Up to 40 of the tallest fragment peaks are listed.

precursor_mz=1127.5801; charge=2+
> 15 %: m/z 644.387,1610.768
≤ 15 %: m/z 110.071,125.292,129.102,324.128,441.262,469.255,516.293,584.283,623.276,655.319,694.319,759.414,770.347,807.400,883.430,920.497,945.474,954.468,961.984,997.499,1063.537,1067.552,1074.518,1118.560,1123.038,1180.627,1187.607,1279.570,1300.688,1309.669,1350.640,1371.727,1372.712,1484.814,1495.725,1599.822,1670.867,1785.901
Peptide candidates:
1. FIAHDADLALLEADDPRPFK - very high
Error: +1.2 ppm | Explained intensity: 87% | Source protein: 2-alkenal reductase (Amuc_0669, B2UPX1) | Protein positions: 119-138 | Taxon: Akkermansia muciniphila | Measured neutral mass: 2253.146 Da | Residues the ladder does not order: F1-I2, A13-D14, P16-K20
Peaks accounted for: immonium H (110.071); y_1-H2O (129.102); int AHD (324.128); a_4 (441.262); b_4 (469.255); b_5 (584.283); y_5 (644.387); b_6 (655.319); y_6 (759.414); b_7 (770.347); b_8 (883.430); y_8 (945.474); b_9 (954.468); y_17++ (961.984); y_18++ (997.499); b_10 (1067.552); y_9 (1074.518); b_11 (1180.627); y_10 (1187.607); y_11 (1300.688); b_12 (1309.669); y_12 (1371.727); y_13 (1484.814); y_14 (1599.822); b_15 (1610.768); y_15 (1670.867); y_16 (1785.901)

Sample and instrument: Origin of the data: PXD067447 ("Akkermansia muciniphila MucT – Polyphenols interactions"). Sample organism: Akkermansia muciniphila ATCC BAA-835. Sample conditions: strain: MucT (ATCC BAA-835); material: cells; medium: basal medium; treatment: vehicle control; time: 21 h. The peptides result from digestion with trypsin. The measurements used Orbitrap Exploris 480 as the mass spectrometer and HCD for fragmentation.